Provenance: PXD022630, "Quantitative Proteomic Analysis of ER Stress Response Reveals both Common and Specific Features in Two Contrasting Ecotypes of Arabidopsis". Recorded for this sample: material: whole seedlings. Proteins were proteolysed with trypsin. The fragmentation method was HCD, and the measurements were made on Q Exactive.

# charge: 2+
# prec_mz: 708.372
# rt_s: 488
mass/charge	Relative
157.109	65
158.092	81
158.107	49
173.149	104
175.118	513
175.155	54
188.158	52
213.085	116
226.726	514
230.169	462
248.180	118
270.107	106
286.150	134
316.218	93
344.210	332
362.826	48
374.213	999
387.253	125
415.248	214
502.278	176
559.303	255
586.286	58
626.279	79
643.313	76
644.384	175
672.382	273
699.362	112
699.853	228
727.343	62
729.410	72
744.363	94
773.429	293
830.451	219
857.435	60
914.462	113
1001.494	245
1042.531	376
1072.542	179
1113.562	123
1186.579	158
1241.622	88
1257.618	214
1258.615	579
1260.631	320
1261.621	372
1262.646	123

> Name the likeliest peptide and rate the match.
(+229.16)-NASGLTGPDAQR (confident, 99%)

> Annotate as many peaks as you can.
157.11: y1-H2O | 158.09: y1-NH3 | 175.12: y1 | 213.09: internal PD | 230.17: cleaved tag | 270.11: internal GPD | 286.15: y2-NH3 | 316.22: a1 | 344.21: b1 | 374.21: y3 | 387.25: a2 | 415.25: b2 | 502.28: b3 | 559.30: b4 | 586.29: y5 | 626.28: y6-NH3 | 643.31: y6 | 644.38: a5 | 672.38: b5 | 699.36: precursor-H2O^2 | 699.85: precursor-NH3^2 | 744.36: y7 | 773.43: b6 | 830.45: b7 | 857.44: y8 | 914.46: y9 | 1001.49: y10 | 1042.53: b9 | 1113.56: b10 | 1241.62: b11